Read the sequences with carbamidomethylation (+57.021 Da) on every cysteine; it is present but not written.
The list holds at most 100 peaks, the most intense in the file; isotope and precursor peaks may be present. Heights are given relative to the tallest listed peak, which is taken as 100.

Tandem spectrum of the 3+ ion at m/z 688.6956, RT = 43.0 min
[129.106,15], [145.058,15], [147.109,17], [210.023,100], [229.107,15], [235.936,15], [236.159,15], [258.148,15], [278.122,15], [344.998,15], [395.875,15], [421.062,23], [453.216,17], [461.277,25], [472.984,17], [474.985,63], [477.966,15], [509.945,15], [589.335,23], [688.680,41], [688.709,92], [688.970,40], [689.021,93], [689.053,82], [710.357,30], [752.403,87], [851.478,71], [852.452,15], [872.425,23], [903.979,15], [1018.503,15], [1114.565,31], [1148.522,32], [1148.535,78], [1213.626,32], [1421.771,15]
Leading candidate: SGIEEKPMIEVVYQGEKK
Match confidence: 0.90
Modified residues: none; Molecular formula: C91H150N22O30S; Calculated mass: 2063.0609 Da; Precursor mass error: +2.0 ppm; Cleavages seen: 7 of 17; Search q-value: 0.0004; Observed mass: 2063.065 Da
What each peak is:
mz,ion
258.148,b3
461.277,y4
589.335,y5
752.403,y6
851.478,y7
872.425,b8
903.979,y15^2
1114.565,b10
1213.626,b11

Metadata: Peptides were produced with trypsin as the protease.